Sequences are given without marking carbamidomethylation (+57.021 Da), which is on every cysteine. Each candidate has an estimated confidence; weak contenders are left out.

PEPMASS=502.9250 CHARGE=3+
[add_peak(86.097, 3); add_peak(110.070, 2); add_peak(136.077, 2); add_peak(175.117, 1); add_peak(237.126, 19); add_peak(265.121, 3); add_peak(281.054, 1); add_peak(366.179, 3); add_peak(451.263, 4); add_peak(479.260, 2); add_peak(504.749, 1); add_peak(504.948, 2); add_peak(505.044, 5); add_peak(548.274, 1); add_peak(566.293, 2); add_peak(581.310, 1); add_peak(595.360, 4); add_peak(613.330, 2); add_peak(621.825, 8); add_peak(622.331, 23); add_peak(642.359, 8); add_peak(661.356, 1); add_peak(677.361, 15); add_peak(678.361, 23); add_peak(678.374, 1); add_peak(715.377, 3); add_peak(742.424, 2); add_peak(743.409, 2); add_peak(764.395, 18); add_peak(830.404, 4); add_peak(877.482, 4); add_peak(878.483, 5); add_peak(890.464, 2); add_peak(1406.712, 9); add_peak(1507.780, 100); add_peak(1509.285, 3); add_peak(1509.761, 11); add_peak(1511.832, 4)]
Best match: TYLDHLSPEYLR (confidence 99%)
Modifications: none | Chemical formula: C69H103N17O21 | Calculated mass: 1505.7514 Da | Matched intensity: 28% | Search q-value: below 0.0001
Marked peaks: immonium L/I 86.097, immonium H 110.070, immonium Y 136.077, y1 175.117, a2 237.126, b2 265.121, internal LDH 366.179, y3 451.263, internal LDHL 479.260, y10^2+ 621.825, y5 677.361, y6 764.395, b7 830.404, y7 877.482

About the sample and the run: Derived from Pseudomonas fluorescens. Sample details: material: cells; medium: BHI broth; time: 24 h growth; extract: whole-cell lysate, tryptic digest. Digestion of the proteins employed trypsin. Instrument: TripleTOF 6600.